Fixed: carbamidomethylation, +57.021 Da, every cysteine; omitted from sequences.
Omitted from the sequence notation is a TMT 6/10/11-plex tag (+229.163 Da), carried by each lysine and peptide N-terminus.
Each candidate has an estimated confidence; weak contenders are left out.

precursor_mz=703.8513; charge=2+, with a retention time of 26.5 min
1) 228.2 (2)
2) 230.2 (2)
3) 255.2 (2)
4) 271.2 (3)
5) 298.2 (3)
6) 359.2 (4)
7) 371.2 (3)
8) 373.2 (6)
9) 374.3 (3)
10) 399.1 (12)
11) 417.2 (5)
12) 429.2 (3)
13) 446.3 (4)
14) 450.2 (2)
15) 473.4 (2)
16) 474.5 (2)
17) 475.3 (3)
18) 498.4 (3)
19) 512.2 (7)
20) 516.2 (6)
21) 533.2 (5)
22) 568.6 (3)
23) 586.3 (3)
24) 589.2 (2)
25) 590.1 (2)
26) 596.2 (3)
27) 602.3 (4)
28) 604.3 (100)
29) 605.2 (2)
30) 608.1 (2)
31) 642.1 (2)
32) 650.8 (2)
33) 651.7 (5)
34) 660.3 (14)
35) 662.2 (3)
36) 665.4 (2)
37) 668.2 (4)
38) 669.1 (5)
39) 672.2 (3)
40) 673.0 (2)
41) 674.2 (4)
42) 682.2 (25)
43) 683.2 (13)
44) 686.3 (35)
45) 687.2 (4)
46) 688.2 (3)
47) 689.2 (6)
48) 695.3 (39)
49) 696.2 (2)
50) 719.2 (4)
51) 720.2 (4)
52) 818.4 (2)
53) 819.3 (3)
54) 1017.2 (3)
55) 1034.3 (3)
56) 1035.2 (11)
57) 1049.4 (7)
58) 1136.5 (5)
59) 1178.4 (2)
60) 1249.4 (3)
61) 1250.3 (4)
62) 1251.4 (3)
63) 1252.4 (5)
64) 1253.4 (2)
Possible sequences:
1. ESSGEVSETPR (probable, 90%)
Modified residues: only the fixed ones; Cleavages seen: 5 of 10; Stretches of unproven order: G4-V6, S7-E8, T9-R11
Identified fragments:
mz,ion
359.2,b1
373.2,y3
446.3,b2
533.2,b3
589.2,y5
695.3,prec-H2O 2+
818.4,b6

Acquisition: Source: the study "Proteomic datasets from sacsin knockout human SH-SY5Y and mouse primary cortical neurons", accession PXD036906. Species sampled: Mus musculus. The protease used was trypsin. Note that fragmentation was by CID. MS2 resolution: low (0.5 m/z tolerance).